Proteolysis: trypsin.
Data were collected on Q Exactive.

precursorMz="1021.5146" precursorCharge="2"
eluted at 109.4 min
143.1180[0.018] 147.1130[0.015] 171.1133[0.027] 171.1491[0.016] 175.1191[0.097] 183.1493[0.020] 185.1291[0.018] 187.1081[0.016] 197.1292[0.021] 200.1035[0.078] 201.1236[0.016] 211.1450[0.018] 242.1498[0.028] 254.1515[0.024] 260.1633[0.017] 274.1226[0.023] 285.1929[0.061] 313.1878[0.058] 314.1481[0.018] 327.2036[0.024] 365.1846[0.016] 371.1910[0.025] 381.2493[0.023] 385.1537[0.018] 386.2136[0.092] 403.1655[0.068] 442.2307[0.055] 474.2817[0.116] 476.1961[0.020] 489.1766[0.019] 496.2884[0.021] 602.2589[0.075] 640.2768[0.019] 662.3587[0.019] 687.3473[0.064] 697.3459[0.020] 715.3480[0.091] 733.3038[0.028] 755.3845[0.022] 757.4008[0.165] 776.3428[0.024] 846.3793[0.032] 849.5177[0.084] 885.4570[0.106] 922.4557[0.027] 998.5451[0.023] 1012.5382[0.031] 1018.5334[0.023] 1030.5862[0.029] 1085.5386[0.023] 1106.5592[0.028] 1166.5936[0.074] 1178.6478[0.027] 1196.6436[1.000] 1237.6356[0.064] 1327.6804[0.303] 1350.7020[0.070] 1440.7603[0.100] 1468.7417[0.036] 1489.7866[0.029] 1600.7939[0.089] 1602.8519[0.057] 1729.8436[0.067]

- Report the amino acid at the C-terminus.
  R = arginine.

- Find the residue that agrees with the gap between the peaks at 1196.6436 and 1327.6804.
  Here the gap is 131.0368, a match for methionine (M) with its residue mass of 131.0405.

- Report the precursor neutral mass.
  It is 2041.015 Da, since (m/z − 1.00728) × 2 gives that value.

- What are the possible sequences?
  AGAIEC(+57.02)LMPTIQPADLWR (very high)

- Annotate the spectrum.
  175.1191 [y1], 185.1291 [internal-AI], 200.1035 [b3], 242.1498 [internal-IQ], 274.1226 [internal-C(+57.02)L], 285.1929 [a4], 313.1878 [b4], 371.1910 [internal-GAIE], 385.1537 [internal-IEC(+57.02)-H2O], 403.1655 [internal-IEC(+57.02)], 442.2307 [b5], 474.2817 [y3], 602.2589 [b6], 687.3473 [a7], 715.3480 [b7], 757.4008 [y6], 846.3793 [b8], 885.4570 [y7], 998.5451 [y8], 1178.6478 [y10-H2O], 1196.6436 [y10], 1327.6804 [y11], 1440.7603 [y12], 1600.7939 [y13], 1729.8436 [y14]